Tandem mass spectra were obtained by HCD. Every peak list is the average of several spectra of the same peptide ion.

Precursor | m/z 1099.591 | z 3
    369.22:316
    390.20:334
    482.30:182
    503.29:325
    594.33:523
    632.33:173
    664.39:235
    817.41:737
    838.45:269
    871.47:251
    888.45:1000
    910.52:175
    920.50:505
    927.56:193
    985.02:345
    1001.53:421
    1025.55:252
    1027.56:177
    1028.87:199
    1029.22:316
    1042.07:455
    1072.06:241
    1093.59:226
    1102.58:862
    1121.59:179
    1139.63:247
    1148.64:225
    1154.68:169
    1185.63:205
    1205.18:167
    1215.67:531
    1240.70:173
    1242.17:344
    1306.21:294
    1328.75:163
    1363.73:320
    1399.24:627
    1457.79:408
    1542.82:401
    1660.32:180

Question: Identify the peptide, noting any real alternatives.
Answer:
1. VLSSIADKLQVGERDLDEIITIAGQELNEK	firm, 99%

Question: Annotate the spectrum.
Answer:
- y3, 390.20
- y4, 503.29
- y5, 632.33
- y7, 817.41
- y8, 888.45
- y9, 1001.53
- y10, 1102.58
- y11, 1215.67
- y12, 1328.75
- y13, 1457.79
- y19^2+, 1072.06
- y20^2+, 1121.59
- y21^2+, 1185.63
- y22^2+, 1242.17
- y23^2+, 1306.21
- y24^2+, 1363.73
- y25^2+, 1399.24
- y28^2+, 1542.82
- y28^3+, 1028.87
- b9, 927.56
- b11, 1154.68
- b17^2+, 920.50
- b18^2+, 985.02
- b21^2+, 1148.64
- b22^2+, 1205.18
- b23^2+, 1240.70
- b4-18, 369.22
- b5-18, 482.30
- b9-17, 910.52
- b21-18^2+, 1139.63
- precursor-18^3+, 1093.59
- y28^3+ iso1, 1029.22